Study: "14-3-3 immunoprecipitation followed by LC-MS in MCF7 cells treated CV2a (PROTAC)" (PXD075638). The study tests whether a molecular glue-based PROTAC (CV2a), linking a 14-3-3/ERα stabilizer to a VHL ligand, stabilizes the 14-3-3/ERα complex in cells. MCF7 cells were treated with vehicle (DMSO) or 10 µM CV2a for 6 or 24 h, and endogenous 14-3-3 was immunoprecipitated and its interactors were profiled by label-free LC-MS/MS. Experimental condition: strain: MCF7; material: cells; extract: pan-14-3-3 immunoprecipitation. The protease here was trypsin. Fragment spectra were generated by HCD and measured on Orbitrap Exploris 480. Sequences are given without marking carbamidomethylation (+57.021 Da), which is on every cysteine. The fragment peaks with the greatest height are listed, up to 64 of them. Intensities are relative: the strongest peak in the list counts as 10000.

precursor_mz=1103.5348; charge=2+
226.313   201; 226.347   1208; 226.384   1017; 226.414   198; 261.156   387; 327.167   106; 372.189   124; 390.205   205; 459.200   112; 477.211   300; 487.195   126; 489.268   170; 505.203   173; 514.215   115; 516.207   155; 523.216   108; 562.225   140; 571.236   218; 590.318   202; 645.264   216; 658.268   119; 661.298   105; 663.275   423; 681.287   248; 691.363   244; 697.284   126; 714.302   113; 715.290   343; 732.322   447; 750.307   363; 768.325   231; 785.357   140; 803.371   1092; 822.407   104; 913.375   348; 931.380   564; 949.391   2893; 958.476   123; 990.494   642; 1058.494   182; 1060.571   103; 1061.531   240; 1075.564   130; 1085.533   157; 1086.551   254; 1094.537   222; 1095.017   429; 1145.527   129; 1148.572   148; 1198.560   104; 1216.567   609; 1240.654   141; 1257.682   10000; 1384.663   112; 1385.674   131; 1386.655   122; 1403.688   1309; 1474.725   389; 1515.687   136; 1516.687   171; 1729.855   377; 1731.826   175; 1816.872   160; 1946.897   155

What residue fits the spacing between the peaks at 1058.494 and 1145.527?
The spacing of 87.033 matches serine (S), whose residue mass is 87.032.

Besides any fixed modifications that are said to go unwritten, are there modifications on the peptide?
No.

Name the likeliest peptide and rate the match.
KSTCPSAAPSASAPAMTTVENK (0.90)

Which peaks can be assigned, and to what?
261.156: y2; 327.167: internal PSAA; 372.189: y3-18; 390.205: y3; 459.200: b4-18; 477.211: b4; 489.268: y4; 590.318: y5; 661.298: b6; 691.363: y6; 785.357: b8-18; 803.371: b8; 822.407: y7; 990.494: y9; 1058.494: b11; 1061.531: y10; 1094.537: precursor-18(2+); 1095.017: precursor-17(2+); 1145.527: b12; 1148.572: y11; 1198.560: b13-18; 1216.567: b13; 1384.663: b15; 1385.674: y14-18; 1386.655: y14-17; 1403.688: y14; 1474.725: y15; 1515.687: b16; 1516.687: b16 iso1; 1729.855: y18; 1816.872: b19

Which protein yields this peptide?
Cytospin-A (SPECC1L, Q69YQ0), residues 76 to 97.

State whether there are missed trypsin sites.
The missed-cleavage count is 1, with no cut after K1.

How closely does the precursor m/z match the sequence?
The deviation from the calculated m/z of 1103.5276 is +6.6 ppm.